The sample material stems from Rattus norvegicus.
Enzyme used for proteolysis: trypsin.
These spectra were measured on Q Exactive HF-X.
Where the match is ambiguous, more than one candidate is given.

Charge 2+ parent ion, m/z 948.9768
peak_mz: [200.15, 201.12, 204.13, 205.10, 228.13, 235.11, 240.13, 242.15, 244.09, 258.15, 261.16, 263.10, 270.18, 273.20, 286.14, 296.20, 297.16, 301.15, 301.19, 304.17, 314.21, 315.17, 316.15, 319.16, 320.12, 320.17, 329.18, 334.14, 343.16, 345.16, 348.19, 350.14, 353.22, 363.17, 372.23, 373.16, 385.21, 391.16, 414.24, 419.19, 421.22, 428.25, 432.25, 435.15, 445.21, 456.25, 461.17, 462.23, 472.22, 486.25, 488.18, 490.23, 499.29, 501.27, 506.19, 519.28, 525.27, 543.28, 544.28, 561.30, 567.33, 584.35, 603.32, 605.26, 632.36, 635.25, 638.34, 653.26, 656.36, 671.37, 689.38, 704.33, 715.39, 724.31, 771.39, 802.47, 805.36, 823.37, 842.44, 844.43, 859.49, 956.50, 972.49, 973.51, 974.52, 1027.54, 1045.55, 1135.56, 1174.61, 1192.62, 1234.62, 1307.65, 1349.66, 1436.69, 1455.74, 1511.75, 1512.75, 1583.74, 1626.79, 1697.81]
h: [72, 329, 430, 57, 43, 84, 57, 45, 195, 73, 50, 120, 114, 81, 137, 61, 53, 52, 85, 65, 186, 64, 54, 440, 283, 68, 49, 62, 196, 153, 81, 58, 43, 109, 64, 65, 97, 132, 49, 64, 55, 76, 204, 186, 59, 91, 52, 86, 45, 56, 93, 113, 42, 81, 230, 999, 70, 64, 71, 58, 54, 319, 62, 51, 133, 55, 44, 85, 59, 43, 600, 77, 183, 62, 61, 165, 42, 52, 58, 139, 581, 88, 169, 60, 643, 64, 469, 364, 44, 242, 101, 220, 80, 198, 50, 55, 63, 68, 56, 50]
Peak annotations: [(584.35, "y5"), (715.39, "y6 +M"), (844.43, "y7 +E"), (972.49, "y8 +Q"), (1135.56, "y9 +Y"), (1234.62, "y10 +V"), (1349.66, "y11 +D"), (1436.69, "y12 +S"), (1583.74, "y13 +F"), (201.12, "b2 +SL"), (314.21, "b3 +L"), (567.33, "y5-NH3"), (296.20, "b3-H2O")]
Sequences that fit:
* SLLFSDVYQEMPAQLR 99%
Modifications: none | Matched intensity: 17% | Cleavages seen: 10 of 15 | Protein: 2-oxoisovalerate dehydrogenase subunit alpha, mitochondrial (Bckdha, P11960) | Position in protein: 402-417 | Species: Rattus norvegicus | Observed mass: 1895.939 Da | Cleavage: one end was not made by the enzyme | Residues whose order the peaks leave open: S1-L2, P12-R16